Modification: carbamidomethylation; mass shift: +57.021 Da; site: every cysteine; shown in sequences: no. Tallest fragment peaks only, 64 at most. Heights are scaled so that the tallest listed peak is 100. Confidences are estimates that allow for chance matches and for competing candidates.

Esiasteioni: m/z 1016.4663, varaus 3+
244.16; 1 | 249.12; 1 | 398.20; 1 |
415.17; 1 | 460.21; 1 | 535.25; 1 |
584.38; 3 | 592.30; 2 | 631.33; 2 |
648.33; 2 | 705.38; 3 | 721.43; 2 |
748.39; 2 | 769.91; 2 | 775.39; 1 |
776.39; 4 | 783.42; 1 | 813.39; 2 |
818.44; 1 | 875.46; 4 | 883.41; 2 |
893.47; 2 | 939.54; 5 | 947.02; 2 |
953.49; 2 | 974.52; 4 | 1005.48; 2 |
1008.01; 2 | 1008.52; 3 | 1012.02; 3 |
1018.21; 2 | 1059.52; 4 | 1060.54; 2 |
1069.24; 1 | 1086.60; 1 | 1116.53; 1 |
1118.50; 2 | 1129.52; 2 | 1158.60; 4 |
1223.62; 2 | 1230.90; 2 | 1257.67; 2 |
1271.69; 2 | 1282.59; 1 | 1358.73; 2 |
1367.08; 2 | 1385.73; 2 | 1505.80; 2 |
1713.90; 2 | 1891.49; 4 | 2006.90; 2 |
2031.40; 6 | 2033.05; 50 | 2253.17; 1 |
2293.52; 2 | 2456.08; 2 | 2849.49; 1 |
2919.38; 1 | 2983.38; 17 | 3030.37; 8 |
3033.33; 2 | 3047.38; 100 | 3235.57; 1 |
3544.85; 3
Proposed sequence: NTLSLM(ox)HSCGM(ox)YDFSGQFAFHVGLPAK
Confidence in the match: probable
PTMs: oxidation on M6 and oxidation on M11
Formula: C135H199N35O40S3
Theoretical neutral mass: 3046.3776 Da
Intensity explained: 41%
Cleavages seen: 9 of 26
Neutral mass: 3046.377 Da
Order not shown by the fragments: N1-H7, S8-D13, G16-Q17, A19-F20, V22-L24, P25-K27
Assignments:
mz,ion
398.20,b4-H2O
584.38,y6
721.43,y7
813.39,b7
883.41,b8-NH3
939.54,y9
1086.60,y10
1271.69,y12
1358.73,y13
1367.08,b24 2+
1505.80,y14
3047.38,parent

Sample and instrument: The sample derives from Mus musculus. Sample details: treatment: proximity-dependent biotinylation of Lima1 interactors; extract: anti-biotin antibody enrichment of biotinylated peptides. Proteolysis was carried out with trypsin. MS instrument: timsTOF Pro. Where isotope peaks gave a fragment's charge, it was converted to its singly charged m/z.